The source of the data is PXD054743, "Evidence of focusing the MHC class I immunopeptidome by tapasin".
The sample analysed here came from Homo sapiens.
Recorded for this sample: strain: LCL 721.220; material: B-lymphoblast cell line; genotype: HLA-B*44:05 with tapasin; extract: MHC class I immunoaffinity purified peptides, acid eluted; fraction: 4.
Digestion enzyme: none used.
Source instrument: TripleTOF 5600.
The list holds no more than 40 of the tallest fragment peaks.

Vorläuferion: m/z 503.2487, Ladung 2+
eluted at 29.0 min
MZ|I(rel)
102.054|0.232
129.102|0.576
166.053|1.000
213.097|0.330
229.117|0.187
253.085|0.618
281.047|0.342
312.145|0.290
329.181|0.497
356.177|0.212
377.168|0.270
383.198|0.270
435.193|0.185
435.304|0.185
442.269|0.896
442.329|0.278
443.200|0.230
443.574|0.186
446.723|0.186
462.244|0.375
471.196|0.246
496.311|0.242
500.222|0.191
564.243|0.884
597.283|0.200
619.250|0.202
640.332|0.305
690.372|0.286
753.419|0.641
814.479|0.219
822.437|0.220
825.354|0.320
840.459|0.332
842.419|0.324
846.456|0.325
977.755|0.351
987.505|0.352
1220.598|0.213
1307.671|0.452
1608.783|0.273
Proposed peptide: AEKIPDVSM[Oxidation] [90%]
Mods: oxidation on M9; Molecular formula: C42H72N10O16S; Precursor mass error: -2.0 ppm; Bonds covered: 4 of 8; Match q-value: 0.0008; Order not shown by the fragments: A1-K3, P5-V7
Ion assignments: 166.053 y1, 253.085 y2, 329.181 b3, 442.269 b4, 564.243 y5, 753.419 b7, 822.437 b8-18, 840.459 b8